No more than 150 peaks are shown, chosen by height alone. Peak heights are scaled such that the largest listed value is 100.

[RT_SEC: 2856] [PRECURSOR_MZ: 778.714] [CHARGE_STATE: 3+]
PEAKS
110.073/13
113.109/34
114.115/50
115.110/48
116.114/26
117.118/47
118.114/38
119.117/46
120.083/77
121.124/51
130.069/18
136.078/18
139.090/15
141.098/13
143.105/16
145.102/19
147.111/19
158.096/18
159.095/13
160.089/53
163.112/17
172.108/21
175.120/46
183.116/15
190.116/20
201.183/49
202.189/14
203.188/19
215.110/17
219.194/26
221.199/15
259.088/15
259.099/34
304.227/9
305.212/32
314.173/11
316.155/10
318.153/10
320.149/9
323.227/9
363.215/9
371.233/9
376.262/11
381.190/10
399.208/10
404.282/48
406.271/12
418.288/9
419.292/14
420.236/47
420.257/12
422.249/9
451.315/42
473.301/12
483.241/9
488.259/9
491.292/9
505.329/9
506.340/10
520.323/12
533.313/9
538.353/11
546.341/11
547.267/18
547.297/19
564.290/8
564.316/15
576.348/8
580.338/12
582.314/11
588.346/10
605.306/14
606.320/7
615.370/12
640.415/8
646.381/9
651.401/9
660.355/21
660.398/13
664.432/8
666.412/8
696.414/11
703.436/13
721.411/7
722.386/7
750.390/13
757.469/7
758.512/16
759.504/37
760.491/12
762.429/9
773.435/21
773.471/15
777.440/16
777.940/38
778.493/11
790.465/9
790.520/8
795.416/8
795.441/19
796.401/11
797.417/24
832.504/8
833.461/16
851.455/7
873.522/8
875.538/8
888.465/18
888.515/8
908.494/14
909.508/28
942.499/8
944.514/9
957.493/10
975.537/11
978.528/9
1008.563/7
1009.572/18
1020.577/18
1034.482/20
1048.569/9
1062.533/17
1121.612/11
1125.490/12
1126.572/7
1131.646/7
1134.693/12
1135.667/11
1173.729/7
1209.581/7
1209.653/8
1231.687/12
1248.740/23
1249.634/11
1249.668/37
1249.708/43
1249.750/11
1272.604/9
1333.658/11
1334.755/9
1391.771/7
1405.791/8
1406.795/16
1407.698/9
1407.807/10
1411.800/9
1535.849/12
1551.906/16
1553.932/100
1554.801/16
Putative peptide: [iTRAQ8plex]-VC[Carbamidomethyl]WTGGC[Carbamidomethyl]FSSDILSAVDR (90%)
Calculated mass: 2333.1087 Da
Cleavages seen: 10 of 17
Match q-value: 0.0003
Observed mass: 2333.120 Da
Explained peaks:
ion	m/z
reporter ion	113.11
reporter ion	114.12
reporter ion	115.11
reporter ion	116.11
reporter ion	117.12
reporter ion	118.11
reporter ion	119.12
y1+	175.12
intact tag	305.21
b1+	404.28
y9++	488.26
b2+	564.32
y11++	605.31
y6+	660.36
a3+	722.39
b3+	750.39
y7+	773.44
y8+	888.47
y9-H2O+	957.49
y10+	1062.53
b7+	1125.49
y11+	1209.58

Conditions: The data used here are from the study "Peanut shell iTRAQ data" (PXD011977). This sample is of Arachis hypogaea origin. The digesting enzyme was trypsin. The experiment used TripleTOF 5600 as its mass spectrometer.